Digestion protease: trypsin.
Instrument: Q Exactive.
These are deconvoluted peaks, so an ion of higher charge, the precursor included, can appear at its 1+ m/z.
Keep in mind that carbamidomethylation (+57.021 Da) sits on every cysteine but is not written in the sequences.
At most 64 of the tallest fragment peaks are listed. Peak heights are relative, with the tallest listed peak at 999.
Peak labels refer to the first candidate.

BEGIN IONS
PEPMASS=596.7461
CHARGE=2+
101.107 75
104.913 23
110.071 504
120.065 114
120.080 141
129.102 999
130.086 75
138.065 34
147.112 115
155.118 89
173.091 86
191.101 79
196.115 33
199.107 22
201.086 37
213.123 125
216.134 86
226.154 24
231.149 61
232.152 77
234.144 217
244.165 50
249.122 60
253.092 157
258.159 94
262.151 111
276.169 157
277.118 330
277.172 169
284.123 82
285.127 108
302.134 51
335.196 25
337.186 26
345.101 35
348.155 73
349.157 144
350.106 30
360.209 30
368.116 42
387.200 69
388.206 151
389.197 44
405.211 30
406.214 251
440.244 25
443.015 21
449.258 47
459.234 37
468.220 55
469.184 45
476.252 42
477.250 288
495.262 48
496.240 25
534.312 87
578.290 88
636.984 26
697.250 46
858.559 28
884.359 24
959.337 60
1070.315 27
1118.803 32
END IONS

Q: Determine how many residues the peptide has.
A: 10 residues in total.

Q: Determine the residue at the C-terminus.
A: The residue is lysine (K).

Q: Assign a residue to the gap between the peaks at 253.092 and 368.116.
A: The gap equals 115.024 and corresponds to aspartate (D), which has a residue mass of 115.027.

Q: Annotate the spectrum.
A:
147.112	y1
234.144	y2
496.240	y4
253.092	b2
368.116	b3
697.250	b6
959.337	b8
129.102	y1-H2O
130.086	y1-NH3
216.134	y2-H2O
350.106	b3-H2O
345.101	DDN internal
101.107	imm. K
110.071	imm. H
120.080	imm. F

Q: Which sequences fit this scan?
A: HDDNSQFDSK
Match confidence: 99%